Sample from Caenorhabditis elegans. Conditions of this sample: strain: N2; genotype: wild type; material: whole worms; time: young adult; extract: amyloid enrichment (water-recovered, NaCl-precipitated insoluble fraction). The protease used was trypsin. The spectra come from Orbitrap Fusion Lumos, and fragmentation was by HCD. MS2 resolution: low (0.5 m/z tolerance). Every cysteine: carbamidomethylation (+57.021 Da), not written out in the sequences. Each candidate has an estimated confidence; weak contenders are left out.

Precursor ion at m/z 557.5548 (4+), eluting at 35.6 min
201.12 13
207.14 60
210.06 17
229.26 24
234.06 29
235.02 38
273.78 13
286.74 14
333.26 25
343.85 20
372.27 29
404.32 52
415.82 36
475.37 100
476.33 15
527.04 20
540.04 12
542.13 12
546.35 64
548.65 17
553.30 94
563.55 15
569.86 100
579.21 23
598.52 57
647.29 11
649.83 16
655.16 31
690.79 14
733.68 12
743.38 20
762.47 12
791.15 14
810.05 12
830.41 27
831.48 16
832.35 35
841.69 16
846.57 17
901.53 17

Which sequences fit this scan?
SFDTKKFLIDLASGGTAAAVSK
Assignment confidence: 99%

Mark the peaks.
mz,ion
234.06,y2
333.26,y3
404.32,y4
475.37,y5
546.35,y6
273.78,y6(2+)
647.29,y7
235.02,b2
579.21,b5
598.52,b10(2+)
655.16,b11(2+)
690.79,b12(2+)
762.47,b14(2+)
791.15,b15(2+)
841.69,b16(2+)
743.38,y9-H2O
830.41,y10-H2O
207.14,a2
553.30,precursor-H2O(4+)
476.33,y5 isotope
831.48,y10-H2O isotope